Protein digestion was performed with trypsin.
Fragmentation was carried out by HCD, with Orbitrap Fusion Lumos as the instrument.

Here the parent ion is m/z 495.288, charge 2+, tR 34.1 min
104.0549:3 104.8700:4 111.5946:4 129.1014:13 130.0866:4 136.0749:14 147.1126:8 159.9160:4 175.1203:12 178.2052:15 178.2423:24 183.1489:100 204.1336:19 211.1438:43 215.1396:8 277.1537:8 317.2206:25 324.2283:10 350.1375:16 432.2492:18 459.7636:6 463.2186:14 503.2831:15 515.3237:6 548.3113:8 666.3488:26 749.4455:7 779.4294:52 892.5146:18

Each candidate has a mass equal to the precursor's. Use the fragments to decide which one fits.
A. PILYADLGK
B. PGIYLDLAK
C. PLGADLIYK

A, PILYADLGK. A count of matched b and y ions gives 10 for A, 2 for B and 4 for C.

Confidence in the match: 99%
Fragment annotation: 147.1126 -> y1; 204.1336 -> y2; 317.2206 -> y3; 432.2492 -> y4; 503.2831 -> y5; 666.3488 -> y6; 779.4294 -> y7; 892.5146 -> y8; 211.1438 -> b2; 324.2283 -> b3; 129.1014 -> y1-H2O; 130.0866 -> y1-NH3; 183.1489 -> a2; 277.1537 -> internal-LY; 350.1375 -> internal-YAD; 463.2186 -> internal-LYAD; 136.0749 -> immonium Y